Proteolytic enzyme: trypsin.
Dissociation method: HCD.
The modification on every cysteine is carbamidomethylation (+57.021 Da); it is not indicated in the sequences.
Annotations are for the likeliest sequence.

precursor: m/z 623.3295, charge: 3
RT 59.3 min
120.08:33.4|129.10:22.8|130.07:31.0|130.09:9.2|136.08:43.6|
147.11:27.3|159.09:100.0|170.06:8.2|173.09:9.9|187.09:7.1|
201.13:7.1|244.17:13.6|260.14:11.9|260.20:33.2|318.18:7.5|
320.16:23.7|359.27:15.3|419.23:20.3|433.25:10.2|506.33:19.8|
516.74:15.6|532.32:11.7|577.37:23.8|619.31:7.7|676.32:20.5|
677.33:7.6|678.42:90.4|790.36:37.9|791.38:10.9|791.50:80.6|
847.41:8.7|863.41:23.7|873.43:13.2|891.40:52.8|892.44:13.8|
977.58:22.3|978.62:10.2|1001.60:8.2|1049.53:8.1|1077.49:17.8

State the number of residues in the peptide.
Residue count: 16.

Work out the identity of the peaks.
- immonium F, 120.08
- y1-H2O+, 129.10
- y1-NH3+, 130.09
- immonium Y, 136.08
- y1+, 147.11
- immonium W, 159.09
- int TA, 173.09
- y2+, 260.20
- int AFV, 318.18
- int TAF, 320.16
- y3+, 359.27
- int TAFV, 419.23
- y4+, 506.33
- y5+, 577.37
- b6+, 676.32
- y6+, 678.42
- b7+, 790.36
- y7+, 791.50
- a8+, 863.41
- b8+, 891.40
- y8+, 977.58
- b9+, 1077.49

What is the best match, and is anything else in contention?
YGRNQGNTWLTAFVLK [99%]

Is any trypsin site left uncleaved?
1, C-terminal to R3.